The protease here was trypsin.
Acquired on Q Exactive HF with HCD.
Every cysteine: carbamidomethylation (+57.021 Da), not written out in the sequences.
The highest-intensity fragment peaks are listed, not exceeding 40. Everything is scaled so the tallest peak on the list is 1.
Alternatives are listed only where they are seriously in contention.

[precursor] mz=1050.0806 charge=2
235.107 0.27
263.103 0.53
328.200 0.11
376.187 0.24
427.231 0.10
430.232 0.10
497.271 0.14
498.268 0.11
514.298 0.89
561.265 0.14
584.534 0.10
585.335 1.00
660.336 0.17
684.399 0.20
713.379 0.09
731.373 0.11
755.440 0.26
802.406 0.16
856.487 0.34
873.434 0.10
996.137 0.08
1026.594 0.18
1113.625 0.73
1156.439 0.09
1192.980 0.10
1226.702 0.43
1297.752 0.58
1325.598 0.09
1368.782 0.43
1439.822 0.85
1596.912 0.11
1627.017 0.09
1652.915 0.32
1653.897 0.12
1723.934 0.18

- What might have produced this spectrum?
  DFLAGGVAAAISK[+42.0106]TAVAPIER
Match confidence: 99%
Not ruled out: nothing close

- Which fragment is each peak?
  a2 at 235.107, b2 at 263.103, b3 at 376.187, int(SK[+42.0106]TA) at 430.232, y4-NH3 at 497.271, y4 at 514.298, b6 at 561.265, y5 at 585.335, b7 at 660.336, y6 at 684.399, b8 at 731.373, y7 at 755.440, b9 at 802.406, y8 at 856.487, b10 at 873.434, y9 at 1026.594, y10 at 1113.625, y11 at 1226.702, y12 at 1297.752, y13 at 1368.782, y14 at 1439.822, y17 at 1652.915

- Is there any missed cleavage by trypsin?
  No, none.

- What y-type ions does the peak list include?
  y4, y5, y6, y7, y8, y9, y10, y11, y12, y13, y14 and y17.

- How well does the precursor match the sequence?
  From the calculated m/z, 1050.0784, an error of +2.1 ppm follows.

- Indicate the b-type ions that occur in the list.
  b2, b3, b6, b7, b8, b9 and b10.